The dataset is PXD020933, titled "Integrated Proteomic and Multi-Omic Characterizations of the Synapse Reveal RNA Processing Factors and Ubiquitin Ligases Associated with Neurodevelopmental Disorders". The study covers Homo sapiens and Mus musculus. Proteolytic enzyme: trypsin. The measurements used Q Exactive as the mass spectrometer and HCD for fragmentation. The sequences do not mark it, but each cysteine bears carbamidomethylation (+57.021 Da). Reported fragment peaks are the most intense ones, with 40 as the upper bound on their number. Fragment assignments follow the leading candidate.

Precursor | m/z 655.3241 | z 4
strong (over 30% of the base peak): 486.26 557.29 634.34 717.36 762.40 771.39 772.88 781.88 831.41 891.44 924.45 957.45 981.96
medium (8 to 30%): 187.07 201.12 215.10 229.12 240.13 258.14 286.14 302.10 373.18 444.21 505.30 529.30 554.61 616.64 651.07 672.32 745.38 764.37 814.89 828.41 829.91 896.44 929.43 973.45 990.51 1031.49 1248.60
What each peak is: no assignments
Candidate: no peptide assigned
Observed mass: 2617.267 Da